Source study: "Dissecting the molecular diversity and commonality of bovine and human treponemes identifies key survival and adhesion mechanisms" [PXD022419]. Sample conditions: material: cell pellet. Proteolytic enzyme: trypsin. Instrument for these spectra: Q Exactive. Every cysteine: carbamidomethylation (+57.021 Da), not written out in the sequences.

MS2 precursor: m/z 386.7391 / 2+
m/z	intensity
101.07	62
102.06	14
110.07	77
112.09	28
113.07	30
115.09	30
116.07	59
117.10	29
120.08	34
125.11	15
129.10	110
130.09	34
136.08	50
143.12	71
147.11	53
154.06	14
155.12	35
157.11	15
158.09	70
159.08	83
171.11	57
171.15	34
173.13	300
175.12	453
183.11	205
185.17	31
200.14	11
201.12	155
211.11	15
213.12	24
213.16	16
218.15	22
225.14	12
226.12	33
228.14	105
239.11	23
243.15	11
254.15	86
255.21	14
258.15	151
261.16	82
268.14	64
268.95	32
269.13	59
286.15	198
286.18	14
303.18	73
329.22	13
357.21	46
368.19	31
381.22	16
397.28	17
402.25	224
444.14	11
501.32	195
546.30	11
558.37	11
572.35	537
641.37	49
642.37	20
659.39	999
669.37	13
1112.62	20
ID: ISAVVQR
Confidence: 99%
Precursor error: +4.3 ppm | Bond coverage: 6 of 6 | Protein match: Metallo-beta-lactamase domain-containing protein (HMPREF9195_02188, A0AA87TDZ6) | Position in protein: 25-31 | Precursor neutral mass: 771.464 Da | Order not shown by the fragments: none
What each peak is: Q immonium (101.07); R-NH3 immonium (112.09); internal AV-CO (143.12); y1-H2O+ (157.11); y1-NH3+ (158.09); internal SA (159.08); internal AV (171.11); a2+ (173.13); y1+ (175.12); b2-H2O+ (183.11); internal VQ-CO (200.14); b2+ (201.12); internal VQ (228.14); b3-H2O+ (254.15); internal SAV (258.15); y2-NH3+ (286.15); y2+ (303.18); internal SAVV (357.21); y3+ (402.25); y4+ (501.32); y5+ (572.35); y6-H2O+ (641.37); y6+ (659.39)